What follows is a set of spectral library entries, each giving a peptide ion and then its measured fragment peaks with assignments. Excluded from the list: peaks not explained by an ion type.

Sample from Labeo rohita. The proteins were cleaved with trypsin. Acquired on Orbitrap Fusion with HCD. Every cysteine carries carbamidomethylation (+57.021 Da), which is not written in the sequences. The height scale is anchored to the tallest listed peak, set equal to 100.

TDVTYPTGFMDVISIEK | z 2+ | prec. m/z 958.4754
136.074 [8] <Y immonium>, 201.120 [9] <int(VT)>, 217.079 [30] <b2>, 237.121 [10] <int(TY-CO)>
247.104 [8] <int(TY-H2O)>, 258.142 [6] <y2-H2O>, 265.116 [7] <int(TY)>, 298.136 [7] <b3-H2O>
316.146 [19] <b3>, 399.183 [56] <b4-H2O>, 417.194 [26] <b4>, 476.266 [14] <y4>
552.262 [8] <a5>, 562.245 [15] <b5-H2O>, 580.254 [6] <b5>, 589.348 [7] <y5>
649.259 [10] <int(PTGFMD)>, 668.840 [14] <y12++>, 688.417 [8] <y6>, 750.365 [7] <y13++>
934.478 [8] <y8>, 1138.569 [12] <y10>, 1239.613 [11] <y11>, 1336.668 [100] <y12>
1499.736 [8] <y13>
Certainty: almost certain, 99%